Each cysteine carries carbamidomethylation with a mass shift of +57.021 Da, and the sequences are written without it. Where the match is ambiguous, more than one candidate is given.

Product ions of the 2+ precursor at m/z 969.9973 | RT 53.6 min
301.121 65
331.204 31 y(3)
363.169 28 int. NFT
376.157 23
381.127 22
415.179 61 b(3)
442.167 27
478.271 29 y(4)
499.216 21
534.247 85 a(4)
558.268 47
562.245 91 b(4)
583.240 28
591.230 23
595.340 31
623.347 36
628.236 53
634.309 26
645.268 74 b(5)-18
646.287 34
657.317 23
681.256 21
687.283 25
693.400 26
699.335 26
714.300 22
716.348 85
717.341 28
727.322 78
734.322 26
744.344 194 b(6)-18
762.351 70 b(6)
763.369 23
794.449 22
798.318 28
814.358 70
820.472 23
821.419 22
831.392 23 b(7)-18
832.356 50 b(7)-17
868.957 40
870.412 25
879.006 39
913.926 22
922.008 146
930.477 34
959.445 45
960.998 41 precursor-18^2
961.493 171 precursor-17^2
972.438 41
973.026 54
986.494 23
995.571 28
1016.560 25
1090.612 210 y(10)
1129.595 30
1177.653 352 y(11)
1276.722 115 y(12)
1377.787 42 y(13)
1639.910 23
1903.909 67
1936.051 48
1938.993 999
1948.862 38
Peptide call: WNNFTVSPSLTTIFSPK, high
Formula: C91H135N21O26; Intensity explained: 38%; Protein: TonB-dependent receptor (Fjoh_1696, A5FJ96); Location: 335-351; Species: Flavobacterium johnsoniae; Precursor neutral mass: 1937.980 Da

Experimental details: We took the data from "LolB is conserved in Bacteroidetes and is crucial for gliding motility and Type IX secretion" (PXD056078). This one is from Flavobacterium johnsoniae. Cleavage enzyme: trypsin. What were the spectra measured on? timsTOF Pro.